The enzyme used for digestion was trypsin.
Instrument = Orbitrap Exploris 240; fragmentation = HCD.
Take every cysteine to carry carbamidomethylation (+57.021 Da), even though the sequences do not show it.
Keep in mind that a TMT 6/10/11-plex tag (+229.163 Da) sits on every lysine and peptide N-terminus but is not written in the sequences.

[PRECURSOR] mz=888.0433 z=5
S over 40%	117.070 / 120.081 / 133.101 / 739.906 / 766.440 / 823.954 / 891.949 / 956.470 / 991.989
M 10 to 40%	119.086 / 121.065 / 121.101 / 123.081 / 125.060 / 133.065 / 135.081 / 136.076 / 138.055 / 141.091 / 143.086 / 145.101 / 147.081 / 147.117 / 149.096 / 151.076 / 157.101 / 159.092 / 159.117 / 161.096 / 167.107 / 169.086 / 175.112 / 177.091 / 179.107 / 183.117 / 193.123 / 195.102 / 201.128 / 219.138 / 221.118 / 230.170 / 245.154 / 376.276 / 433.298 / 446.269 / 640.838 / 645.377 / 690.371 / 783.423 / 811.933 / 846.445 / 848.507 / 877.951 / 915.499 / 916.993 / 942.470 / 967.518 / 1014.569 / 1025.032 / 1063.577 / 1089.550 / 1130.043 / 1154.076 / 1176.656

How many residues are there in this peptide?
33 residues long.

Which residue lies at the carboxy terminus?
It is arginine (R).

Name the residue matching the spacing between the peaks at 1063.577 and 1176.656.
The gap comes to 113.079. The residue that fits is leucine or isoleucine (L/I), residue mass 113.084.

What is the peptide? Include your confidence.
MEYFRPNIVVSGCEAFEEDTWDELLIGDVEMKR
Estimated confidence: 99%
Runners-up: none found

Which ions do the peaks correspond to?
m/z 120.08: F immonium
m/z 136.08: Y immonium
m/z 159.09: W immonium
m/z 230.17: intact tag
m/z 446.27: y5++
m/z 640.84: b8++
m/z 645.38: y9++
m/z 690.37: b9++
m/z 739.91: b10++
m/z 766.44: y11++
m/z 783.42: b11++
m/z 811.93: b12++
m/z 823.95: y12++
m/z 891.95: b13++
m/z 916.99: y13++
m/z 967.52: y14++
m/z 991.99: b15++
m/z 1025.03: y15++
m/z 1063.58: y7
m/z 1089.55: y16++
m/z 1130.04: b17++
m/z 1154.08: y17++
m/z 1176.66: y8

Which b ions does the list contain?
b8, b9, b10, b11, b12, b13, b15 and b17.